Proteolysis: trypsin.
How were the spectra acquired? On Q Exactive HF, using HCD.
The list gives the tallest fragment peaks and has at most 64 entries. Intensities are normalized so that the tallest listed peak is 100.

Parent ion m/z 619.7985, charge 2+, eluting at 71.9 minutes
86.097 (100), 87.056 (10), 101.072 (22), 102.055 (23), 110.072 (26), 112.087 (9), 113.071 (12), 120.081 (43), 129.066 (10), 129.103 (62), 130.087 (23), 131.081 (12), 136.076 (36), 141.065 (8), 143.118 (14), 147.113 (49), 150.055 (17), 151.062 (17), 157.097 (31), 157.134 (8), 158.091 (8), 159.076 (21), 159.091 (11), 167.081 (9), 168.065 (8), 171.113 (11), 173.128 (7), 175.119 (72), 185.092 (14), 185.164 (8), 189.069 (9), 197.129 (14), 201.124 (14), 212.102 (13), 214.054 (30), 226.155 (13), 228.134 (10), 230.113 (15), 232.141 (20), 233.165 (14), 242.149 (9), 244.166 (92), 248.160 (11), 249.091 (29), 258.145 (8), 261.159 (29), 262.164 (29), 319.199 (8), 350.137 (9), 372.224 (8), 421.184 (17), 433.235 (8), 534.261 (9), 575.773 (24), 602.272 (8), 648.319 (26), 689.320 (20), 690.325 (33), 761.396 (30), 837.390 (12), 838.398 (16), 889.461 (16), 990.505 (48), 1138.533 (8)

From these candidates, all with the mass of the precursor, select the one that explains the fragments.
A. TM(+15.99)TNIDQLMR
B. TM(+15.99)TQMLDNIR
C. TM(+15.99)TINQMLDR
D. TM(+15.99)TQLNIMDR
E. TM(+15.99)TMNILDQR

D, TM(+15.99)TQLNIMDR.

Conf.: 99%
Ion assignments: {"imm. L/I": 86.10, "imm. N": 87.06, "imm. Q": 101.07, "imm. R-NH3": 112.09, "y1-NH3": 158.09, "y1": 175.12, "b2-CH4SO": 185.09, "b2": 249.09, "b3": 350.14, "y3": 421.18, "y4": 534.26, "y5": 648.32, "y6": 761.40, "y7": 889.46, "y8": 990.51}